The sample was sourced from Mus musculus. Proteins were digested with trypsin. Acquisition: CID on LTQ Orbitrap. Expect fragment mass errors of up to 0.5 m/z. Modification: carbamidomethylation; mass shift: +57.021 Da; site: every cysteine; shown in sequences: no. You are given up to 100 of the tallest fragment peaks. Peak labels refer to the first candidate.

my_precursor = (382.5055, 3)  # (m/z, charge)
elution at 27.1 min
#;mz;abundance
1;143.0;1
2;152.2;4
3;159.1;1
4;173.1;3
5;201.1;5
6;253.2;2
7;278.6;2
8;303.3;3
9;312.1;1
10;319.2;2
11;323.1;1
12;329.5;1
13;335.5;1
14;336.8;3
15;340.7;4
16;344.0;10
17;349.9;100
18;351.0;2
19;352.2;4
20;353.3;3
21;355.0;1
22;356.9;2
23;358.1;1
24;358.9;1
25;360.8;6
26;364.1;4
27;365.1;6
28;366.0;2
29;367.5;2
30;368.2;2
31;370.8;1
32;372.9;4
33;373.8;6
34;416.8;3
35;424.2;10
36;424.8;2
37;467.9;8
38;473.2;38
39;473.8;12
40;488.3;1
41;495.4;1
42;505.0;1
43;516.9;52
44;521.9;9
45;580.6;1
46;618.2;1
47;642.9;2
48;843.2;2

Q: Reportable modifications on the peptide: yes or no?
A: Yes, the peptide carries phosphorylation on S5.

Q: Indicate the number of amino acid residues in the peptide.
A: 9 residues long.

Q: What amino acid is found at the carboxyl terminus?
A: Residue: arginine (R).

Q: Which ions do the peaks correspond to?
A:
303.3: y2
152.2: y2^2
336.8: y5^2
416.8: y6^2
473.2: y7^2
516.9: y8^2
201.1: b2
367.5: y6-H3PO4^2
424.2: y7-H3PO4^2
467.9: y8-H3PO4^2
173.1: a2
349.9: p-H3PO4^3

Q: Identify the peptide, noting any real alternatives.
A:
1. ISICS[Phospho]SDKR, probability 98%

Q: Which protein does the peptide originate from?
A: Histone deacetylase 1 (Hdac1, O09106), residues 405 to 413.